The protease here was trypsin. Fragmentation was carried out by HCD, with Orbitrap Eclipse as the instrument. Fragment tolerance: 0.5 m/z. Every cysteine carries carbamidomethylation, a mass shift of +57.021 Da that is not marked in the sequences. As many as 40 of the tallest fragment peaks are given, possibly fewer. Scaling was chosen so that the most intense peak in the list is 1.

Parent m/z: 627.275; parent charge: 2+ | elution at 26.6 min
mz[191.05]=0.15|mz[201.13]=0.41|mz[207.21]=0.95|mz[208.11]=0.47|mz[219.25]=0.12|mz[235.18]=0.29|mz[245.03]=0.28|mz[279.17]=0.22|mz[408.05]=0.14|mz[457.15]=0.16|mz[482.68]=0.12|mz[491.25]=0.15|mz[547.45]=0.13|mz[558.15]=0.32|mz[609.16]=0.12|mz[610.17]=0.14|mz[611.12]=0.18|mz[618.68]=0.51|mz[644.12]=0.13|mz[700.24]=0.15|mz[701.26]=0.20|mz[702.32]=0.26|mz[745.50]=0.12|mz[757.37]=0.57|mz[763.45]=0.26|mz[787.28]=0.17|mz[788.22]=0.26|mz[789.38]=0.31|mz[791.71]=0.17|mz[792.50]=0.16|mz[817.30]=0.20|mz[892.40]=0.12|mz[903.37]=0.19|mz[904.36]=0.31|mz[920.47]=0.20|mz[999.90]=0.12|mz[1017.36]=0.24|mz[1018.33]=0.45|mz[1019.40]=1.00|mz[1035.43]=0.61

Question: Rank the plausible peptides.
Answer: AFTHTAQYDEA (0.98)

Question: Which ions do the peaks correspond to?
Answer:
y9+	1035.43
b7+	757.37
precursor-H2O++	618.68
b2-H2O+	201.13
b5+	558.15
b9-H2O+ or y9-H2O+	1017.36
b8+	920.47
b8-NH3+	903.37
b4+	457.15
a2+	191.05
b2+ or y2+	219.25
a8+	892.40

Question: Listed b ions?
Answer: b4, b5, b7 and b8.

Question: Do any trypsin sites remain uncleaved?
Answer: No site was missed.

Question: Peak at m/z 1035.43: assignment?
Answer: The peak at m/z 1035.43 is assigned to y9+, which represents the last 9 residues (THTAQYDEA), charge 1+.

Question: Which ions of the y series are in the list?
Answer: y9.